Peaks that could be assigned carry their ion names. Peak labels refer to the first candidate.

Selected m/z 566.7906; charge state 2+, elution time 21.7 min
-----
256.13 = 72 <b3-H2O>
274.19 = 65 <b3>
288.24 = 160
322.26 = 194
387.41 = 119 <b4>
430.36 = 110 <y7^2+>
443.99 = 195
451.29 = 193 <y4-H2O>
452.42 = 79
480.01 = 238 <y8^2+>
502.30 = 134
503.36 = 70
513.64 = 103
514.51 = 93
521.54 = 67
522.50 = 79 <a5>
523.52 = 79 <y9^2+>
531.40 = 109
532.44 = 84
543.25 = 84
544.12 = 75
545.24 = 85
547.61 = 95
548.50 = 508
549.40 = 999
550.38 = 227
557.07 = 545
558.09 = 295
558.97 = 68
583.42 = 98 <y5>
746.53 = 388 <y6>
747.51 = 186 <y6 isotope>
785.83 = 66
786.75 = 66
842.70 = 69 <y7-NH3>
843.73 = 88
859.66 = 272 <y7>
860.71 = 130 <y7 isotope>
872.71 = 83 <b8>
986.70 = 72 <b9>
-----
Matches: {"SSVIYNHANK": "99%"}
Modifications: none
Elemental formula: C49H77N15O16
Mass error: -0.6 ppm
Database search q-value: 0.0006
Protein match: Elongation factor Ts (tsf, P61335)
Peptide ends: one end was not made by the enzyme
Stretches of unproven order: N6-A8

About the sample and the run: Species in the dataset: Mycoplasmoides genitalium G37 and Mycoplasma mycoides subsp. capri str. GM12. Sample details: strain: JCVI-Syn3A; material: membrane-enriched cell fraction; genotype: synthetic minimal genome; medium: SP4 medium with 3 mg/mL maltose; time: stationary phase; extract: trypsin/Lys-C digest, C18 cleanup. The sample was digested using trypsin. Acquisition instrument: LTQ Orbitrap Velos Pro. Fragments were measured at unit resolution, so match them within 0.5 m/z.